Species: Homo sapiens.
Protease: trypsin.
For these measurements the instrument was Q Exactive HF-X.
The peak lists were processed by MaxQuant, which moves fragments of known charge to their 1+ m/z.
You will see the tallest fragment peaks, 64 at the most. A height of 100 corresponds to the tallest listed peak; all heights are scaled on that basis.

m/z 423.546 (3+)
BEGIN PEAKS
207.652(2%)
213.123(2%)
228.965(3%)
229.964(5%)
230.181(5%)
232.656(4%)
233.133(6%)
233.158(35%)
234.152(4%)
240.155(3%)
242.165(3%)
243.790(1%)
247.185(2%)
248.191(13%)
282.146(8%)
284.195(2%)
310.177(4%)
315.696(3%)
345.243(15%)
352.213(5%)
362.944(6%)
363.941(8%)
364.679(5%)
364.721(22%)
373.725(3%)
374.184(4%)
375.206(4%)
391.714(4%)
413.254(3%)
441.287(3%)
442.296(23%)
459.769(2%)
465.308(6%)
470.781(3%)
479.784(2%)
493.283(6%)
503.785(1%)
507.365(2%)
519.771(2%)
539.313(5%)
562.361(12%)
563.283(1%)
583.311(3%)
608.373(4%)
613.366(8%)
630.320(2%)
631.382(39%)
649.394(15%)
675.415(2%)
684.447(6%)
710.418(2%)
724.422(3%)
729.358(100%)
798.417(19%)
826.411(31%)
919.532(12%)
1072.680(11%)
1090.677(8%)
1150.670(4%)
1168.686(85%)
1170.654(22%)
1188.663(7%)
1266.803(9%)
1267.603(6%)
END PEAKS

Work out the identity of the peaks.
y2-H2O at 230.181, b4-H3PO4^2 at 233.158, y2 at 248.191, b4^2 at 282.146, y3 at 345.243, y4 at 442.296, b4-H3PO4 at 465.308, b5-H3PO4 at 562.361, b4 at 563.283, y6-H3PO4 at 608.373, b6-H3PO4 at 729.358, b7-H3PO4 at 826.411

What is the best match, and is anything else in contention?
R(+6.02)R(+6.02)AS(+79.97)PS(+79.97)PPPK(+4.03) [very strong]

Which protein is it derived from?
Serine/arginine repetitive matrix protein 1 (SRRM1, Q8IYB3), residues 623 to 632.

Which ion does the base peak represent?
Ion: b6-H3PO4. m/z: 729.358. Corresponds to the first 6 residues (RRASPS), charge 1+ after loss of phosphoric acid.

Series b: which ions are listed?
b4.